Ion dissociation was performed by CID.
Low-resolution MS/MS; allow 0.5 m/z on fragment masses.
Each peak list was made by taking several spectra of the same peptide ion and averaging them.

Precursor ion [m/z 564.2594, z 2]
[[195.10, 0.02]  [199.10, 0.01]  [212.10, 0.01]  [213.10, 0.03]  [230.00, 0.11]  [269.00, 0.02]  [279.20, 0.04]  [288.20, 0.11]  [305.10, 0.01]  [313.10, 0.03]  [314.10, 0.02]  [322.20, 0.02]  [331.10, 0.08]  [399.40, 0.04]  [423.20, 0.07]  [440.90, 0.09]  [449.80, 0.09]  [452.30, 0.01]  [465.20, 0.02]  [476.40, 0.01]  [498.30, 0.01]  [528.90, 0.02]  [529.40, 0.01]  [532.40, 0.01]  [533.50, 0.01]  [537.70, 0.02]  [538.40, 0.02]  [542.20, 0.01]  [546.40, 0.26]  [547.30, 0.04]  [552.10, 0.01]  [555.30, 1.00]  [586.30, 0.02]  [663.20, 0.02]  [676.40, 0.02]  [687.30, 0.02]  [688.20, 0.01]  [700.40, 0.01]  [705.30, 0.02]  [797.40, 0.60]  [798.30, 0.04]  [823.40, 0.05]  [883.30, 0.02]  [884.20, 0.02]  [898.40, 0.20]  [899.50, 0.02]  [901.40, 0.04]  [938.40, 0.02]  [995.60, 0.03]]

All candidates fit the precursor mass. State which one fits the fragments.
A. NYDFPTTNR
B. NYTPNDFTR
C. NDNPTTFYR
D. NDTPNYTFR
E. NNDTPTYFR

Answer: D

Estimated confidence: 99%
Explained peaks: {"b2-NH3": 213.10, "b2": 230.00, "b3-H2O": 313.10, "y2": 322.20, "b3": 331.10, "y6 2+": 399.40, "y3": 423.20, "y7-H2O 2+": 440.90, "y7 2+": 449.80, "b5": 542.20, "p-H2O 2+": 555.30, "y4": 586.30, "b6-H2O": 687.30, "b6": 705.30, "y6": 797.40, "y6 iso1": 798.30, "y7": 898.40, "y7 iso1": 899.50}